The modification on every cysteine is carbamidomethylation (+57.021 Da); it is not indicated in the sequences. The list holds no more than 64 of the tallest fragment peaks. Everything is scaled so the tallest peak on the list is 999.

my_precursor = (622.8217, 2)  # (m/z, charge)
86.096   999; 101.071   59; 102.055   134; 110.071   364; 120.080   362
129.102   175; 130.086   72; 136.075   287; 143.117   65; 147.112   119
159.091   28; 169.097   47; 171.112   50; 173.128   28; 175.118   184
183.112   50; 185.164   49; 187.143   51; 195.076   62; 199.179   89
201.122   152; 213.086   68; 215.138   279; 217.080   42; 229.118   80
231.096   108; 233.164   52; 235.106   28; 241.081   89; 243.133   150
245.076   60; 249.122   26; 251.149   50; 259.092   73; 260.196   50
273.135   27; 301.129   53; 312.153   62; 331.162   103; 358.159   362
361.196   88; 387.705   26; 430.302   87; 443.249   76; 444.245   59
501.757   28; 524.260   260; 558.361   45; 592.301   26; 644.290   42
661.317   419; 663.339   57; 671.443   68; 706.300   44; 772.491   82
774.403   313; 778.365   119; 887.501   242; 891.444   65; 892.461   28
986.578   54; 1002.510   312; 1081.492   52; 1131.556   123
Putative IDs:
* LEDILHYWR: 90%
Elemental formula: C59H85N15O15 | Theoretical neutral mass: 1243.6350 Da | Precursor mass error: -4.9 ppm | Explained intensity: 64% | Residues whose order the peaks leave open: none
Matched peaks:
86.096   999 [imm. L/I]; 101.071   59 [?]; 102.055   134 [imm. E]; 110.071   364 [imm. H]; 120.080   362 [?]
129.102   175 [?]; 130.086   72 [?]; 136.075   287 [imm. Y]; 143.117   65 [?]; 147.112   119 [?]
159.091   28 [imm. W]; 169.097   47 [?]; 171.112   50 [?]; 173.128   28 [?]; 175.118   184 [y1+]
183.112   50 [?]; 185.164   49 [?]; 187.143   51 [?]; 195.076   62 [?]; 199.179   89 [?]
201.122   152 [internal-DI-CO]; 213.086   68 [?]; 215.138   279 [a2+]; 217.080   42 [internal-ED-CO]; 229.118   80 [internal-DI]
231.096   108 [?]; 233.164   52 [?]; 235.106   28 [?]; 241.081   89 [?]; 243.133   150 [b2+]
245.076   60 [internal-ED]; 249.122   26 [?]; 251.149   50 [internal-LH]; 259.092   73 [?]; 260.196   50 [?]
273.135   27 [internal-HY-CO]; 301.129   53 [internal-HY]; 312.153   62 [?]; 331.162   103 [y4++]; 358.159   362 [b3+]
361.196   88 [y2+]; 387.705   26 [y5++]; 430.302   87 [?]; 443.249   76 [?]; 444.245   59 [y6++]
501.757   28 [y7++]; 524.260   260 [y3+]; 558.361   45 [?]; 592.301   26 [?]; 644.290   42 [y4-NH3+]
661.317   419 [y4+]; 663.339   57 [?]; 671.443   68 [?]; 706.300   44 [?]; 772.491   82 [?]
774.403   313 [y5+]; 778.365   119 [?]; 887.501   242 [?]; 891.444   65 [?]; 892.461   28 [?]
986.578   54 [?]; 1002.510   312 [y7+]; 1081.492   52 [?]; 1131.556   123 [y8+]

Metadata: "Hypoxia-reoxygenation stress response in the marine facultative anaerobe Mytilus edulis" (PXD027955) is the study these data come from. Species sampled: Mytilus edulis. Proteins were digested with trypsin. The spectra were recorded on Q Exactive.